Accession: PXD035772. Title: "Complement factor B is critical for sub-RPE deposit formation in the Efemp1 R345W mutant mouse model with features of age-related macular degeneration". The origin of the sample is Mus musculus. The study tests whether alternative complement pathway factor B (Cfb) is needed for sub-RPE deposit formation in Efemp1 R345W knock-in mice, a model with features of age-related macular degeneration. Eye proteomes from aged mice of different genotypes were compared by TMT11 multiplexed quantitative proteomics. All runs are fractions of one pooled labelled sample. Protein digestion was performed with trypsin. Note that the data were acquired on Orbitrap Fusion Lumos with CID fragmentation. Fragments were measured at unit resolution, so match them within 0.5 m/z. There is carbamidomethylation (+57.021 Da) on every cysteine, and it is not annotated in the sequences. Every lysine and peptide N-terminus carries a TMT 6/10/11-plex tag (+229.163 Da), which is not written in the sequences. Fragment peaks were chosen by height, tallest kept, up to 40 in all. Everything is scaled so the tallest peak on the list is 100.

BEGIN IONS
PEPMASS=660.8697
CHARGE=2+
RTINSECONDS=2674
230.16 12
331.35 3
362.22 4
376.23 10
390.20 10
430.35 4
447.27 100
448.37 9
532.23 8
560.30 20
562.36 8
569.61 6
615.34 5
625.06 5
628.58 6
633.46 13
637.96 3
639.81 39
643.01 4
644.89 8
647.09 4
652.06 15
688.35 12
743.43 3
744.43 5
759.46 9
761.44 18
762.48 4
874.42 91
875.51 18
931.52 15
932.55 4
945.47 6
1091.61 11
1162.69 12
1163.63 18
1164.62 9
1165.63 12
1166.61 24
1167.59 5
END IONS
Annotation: y1+ at 376.23, y3+ at 562.36, y4+ at 633.46, y5+ at 761.44, y7+ at 931.52, b1+ at 390.20, b3+ at 560.30, b4+ at 688.35, b5+ at 759.46, b7+ at 945.47, y2-NH3+ at 430.35, y4-H2O+ at 615.34, y5-H2O+ at 743.43, y5-NH3+ at 744.43, a1+ at 362.22, a3+ at 532.23, y2+ or b2+ at 447.27, y6+ or b6+ at 874.42, precursor-H2O++ at 652.06, y5+ M+1 at 762.48, y7+ M+1 at 932.55
Proposed peptide: CGIQADAK - almost certain
Chemical formula: C50[13C]8H99N13[15N]2O17S
Theoretical neutral mass: 1319.7273 Da
Mass error: -1.9 ppm
Intensity explained: 64%
Backbone bonds with an ion: 5 of 7
Measured neutral mass: 1319.725 Da
Residues the ladder does not order: G2-I3, D6-A7